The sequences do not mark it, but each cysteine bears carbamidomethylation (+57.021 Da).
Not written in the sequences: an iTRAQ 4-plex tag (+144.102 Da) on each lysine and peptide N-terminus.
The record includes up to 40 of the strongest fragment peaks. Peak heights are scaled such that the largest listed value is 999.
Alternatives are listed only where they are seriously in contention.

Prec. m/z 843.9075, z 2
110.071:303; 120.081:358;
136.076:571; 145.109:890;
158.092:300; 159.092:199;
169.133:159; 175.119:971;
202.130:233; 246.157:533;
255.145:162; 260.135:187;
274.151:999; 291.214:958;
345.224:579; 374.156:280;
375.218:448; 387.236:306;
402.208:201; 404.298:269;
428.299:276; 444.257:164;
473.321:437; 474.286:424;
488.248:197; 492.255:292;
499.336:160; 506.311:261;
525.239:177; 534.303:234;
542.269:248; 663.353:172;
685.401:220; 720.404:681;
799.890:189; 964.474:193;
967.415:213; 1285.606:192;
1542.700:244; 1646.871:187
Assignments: 175.119: y_1 +R | 345.224: y_3 +GL | 720.404: y_6 +FVE | 964.474: y_8 +ED | 1285.606: y_11 +GTY | 274.151: b_1 +E | 402.208: b_2 +Q | 967.415: b_7 | 158.092: y_1-17 | 542.269: b_4-18 | 246.157: a_1 | 120.081: immonium F | 136.076: immonium Y | 145.109: cleaved tag
Interpretation: EQGTYEDFVEGLR
Confidence: 0.99
Formula: C71[13C]3H111N18[15N]O26; Theoretical neutral mass: 1685.8019 Da; Error: -0.8 ppm; Share of listed intensity explained: 49%; Bond coverage: 6 of 12; From protein: Myosin light chain 4 (Myl4, P09541); Position in protein: 124-136; Taxon: Mus musculus; Observed mass: 1685.800 Da; Stretches of unproven order: G3-Y5, E6-D7, F8-E10, G11-L12

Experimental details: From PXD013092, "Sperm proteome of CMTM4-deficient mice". The sample was prepared from Mus musculus. Conditions of this sample: material: sperm; itraq mix: Cmtm4 knockout and wild type. The sample was digested using trypsin. Run on Q Exactive.